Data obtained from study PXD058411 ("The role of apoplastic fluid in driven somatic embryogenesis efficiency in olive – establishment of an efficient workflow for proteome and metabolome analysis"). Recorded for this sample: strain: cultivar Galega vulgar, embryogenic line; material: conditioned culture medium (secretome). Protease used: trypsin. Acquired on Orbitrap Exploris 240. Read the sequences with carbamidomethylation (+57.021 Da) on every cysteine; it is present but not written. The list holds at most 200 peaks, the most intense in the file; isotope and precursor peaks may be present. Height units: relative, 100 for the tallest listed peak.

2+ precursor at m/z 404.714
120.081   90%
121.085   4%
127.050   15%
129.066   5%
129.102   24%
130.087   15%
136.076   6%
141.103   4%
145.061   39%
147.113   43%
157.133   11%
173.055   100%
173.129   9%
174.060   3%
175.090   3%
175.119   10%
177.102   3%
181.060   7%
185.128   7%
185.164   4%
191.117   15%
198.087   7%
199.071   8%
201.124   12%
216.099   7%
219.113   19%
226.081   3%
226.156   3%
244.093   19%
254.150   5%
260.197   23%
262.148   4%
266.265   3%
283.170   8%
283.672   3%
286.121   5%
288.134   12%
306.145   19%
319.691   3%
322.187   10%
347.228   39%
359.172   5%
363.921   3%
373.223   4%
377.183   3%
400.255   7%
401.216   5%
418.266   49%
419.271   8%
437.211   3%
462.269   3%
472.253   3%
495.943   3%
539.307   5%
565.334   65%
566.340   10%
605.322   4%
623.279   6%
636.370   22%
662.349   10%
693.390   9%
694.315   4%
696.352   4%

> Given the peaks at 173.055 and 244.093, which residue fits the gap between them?
The observed gap, 71.038, agrees with the residue mass of alanine (A), 71.037.

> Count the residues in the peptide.
A total of 8 residues.

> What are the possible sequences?
DGAFASLK - secure, 99%

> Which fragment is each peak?
imm(F) 120.08, imm(F) 13C 121.09, internal-GA 129.07, y(1)-H2O 129.10, y(1)-NH3 130.09, a(2) 145.06, y(1) 147.11, b(2) 173.06, b(2) 13C 174.06, internal-AF-CO 191.12, y(4)-NH3(2+) 201.12, a(3) 216.10, internal-AF 219.11, b(3)-H2O 226.08, b(3) 244.09, y(2) 260.20, y(5)(2+) 283.17, y(5)(2+) 13C 283.67, internal-FAS-H2O 288.13, internal-FAS 306.15, y(3) 347.23, internal-AFAS 377.18, y(4)-H2O 400.26, y(4) 418.27, y(4) 13C 419.27, y(5) 565.33, y(5) 13C 566.34, y(6) 636.37, y(7) 693.39

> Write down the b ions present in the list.
b2 and b3.

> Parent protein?
FAS1 domain-containing protein (OLEA9_A081341, A0A8S0T0D1), residues 92 to 99.